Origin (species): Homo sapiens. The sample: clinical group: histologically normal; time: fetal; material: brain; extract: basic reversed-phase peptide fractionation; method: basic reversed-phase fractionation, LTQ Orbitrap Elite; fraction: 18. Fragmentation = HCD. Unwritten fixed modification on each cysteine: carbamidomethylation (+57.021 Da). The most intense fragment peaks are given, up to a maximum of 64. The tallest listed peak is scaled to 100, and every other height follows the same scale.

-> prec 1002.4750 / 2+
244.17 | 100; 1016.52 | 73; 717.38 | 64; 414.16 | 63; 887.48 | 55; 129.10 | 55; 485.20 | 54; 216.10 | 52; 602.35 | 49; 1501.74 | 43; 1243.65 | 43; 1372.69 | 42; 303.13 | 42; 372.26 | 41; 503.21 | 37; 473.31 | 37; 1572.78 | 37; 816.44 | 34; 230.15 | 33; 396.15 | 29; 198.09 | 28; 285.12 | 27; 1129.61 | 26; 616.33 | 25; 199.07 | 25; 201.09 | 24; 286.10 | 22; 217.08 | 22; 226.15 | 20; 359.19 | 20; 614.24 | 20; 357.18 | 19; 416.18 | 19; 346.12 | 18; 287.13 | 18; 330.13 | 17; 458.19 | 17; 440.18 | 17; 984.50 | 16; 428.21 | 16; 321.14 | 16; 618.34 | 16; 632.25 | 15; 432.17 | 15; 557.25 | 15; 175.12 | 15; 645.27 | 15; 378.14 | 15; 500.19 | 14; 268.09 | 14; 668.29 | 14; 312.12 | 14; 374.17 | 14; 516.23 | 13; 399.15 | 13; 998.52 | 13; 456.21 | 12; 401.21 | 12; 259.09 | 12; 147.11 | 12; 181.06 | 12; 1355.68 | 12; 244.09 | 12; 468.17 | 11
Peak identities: y1-H2O (129.10), y1 (147.11), int. SQ-H2O (198.09), b2-H2O (199.07), int. AE (201.09), int. SQ (216.10), b2 (217.08), y2-H2O (226.15), int. TK (230.15), int. EN (244.09), y2 (244.17), int. EE (259.09), int. SSQ-H2O (285.12), b3-H2O (286.10), int. SQA (287.13), int. SSQ (303.13), int. AEE-H2O (312.12), int. AEE (330.13), int. DET (346.12), int. ENI (357.18), int. ETK (359.19), y3 (372.26), int. SSQA (374.17), b4-H2O (414.16), int. SQAE (416.18), int. NIEA (428.21), b4 (432.17), int. QAEE (458.19), y4 (473.31), b5-H2O (485.20), b5 (503.21), y5 (602.35), b6-H2O (614.24), b6 (632.25), y6 (717.38), y7 (816.44), y8 (887.48), y9-H2O (998.52), y9 (1016.52), y10 (1129.61), y11 (1243.65), y12-NH3 (1355.68), y12 (1372.69), y13 (1501.74), y14 (1572.78)
Sequences that fit:
- ESSQAEENIEAVDETKPK | 0.99
Chemical formula: C82H134N22O36 | Explained intensity: 83% | Protein match: Neuromodulin (GAP43, P17677) | Protein positions: 201-218 | Taxon: Homo sapiens